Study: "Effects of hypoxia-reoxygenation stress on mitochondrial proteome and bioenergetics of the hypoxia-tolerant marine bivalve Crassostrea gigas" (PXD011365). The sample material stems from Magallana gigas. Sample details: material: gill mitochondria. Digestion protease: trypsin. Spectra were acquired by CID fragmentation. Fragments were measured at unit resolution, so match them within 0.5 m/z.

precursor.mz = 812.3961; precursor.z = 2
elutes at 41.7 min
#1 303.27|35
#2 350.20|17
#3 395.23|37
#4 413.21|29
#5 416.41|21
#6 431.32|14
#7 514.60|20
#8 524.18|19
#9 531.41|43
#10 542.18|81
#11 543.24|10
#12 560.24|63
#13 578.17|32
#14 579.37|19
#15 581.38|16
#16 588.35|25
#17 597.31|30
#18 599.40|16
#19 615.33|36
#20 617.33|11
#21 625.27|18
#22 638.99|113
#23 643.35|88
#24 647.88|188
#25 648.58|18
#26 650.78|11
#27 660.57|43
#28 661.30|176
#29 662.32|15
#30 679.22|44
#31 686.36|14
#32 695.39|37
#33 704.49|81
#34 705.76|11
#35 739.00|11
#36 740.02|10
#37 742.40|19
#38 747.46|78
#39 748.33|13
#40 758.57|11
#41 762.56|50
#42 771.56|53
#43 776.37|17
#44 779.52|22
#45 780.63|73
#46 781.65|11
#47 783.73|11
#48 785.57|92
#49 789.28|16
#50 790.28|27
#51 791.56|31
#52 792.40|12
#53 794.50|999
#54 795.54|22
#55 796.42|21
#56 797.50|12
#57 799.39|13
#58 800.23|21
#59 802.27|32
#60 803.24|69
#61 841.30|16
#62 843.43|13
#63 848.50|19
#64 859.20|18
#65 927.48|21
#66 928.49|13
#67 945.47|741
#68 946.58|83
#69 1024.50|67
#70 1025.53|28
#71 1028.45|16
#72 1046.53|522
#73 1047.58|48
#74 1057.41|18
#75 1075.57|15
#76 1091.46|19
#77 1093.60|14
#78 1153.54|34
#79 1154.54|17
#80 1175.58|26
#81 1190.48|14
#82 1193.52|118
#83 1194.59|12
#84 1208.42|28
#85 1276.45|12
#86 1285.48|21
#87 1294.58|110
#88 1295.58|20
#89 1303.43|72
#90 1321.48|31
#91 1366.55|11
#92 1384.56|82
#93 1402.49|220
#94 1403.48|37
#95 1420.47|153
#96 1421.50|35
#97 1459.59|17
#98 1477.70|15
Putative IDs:
- ESITM[Oxidation]TPTSEDLVGK - 0.99
Elemental formula: C67H114N16O28S; Monoisotopic mass: 1622.7709 Da; Error: +4.1 ppm; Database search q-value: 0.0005; Precursor neutral mass: 1622.778 Da; Order not fixed by the main ion series: E1-S2, P7-T8, S9-E10, G14-K15
Interpreted peaks: 303.27 is y3+, 531.41 is y5+, 747.46 is y7+, 945.47 is y9+, 1046.53 is y10+, 1193.52 is y11+, 597.31 is y11++, 1294.58 is y12+, 647.88 is y12++, 704.49 is y13++, 578.17 is b5+, 679.22 is b6+, 1208.42 is b11+, 1321.48 is b12+, 1420.47 is b13+, 643.35 is y6-NH3+, 927.48 is y9-H2O+, 1175.58 is y11-H2O+, 638.99 is y12-H2O++, 413.21 is b4-H2O+, 560.24 is b5-H2O+, 661.30 is b6-H2O+, 1402.49 is b13-H2O+, 662.32 is b6-H2O+ isotope, 748.33 is y7+ isotope, 946.58 is y9+ isotope, 1047.58 is y10+ isotope, 1194.59 is y11+ isotope, 1295.58 is y12+ isotope, 1403.48 is b13-H2O+ isotope, 1421.50 is b13+ isotope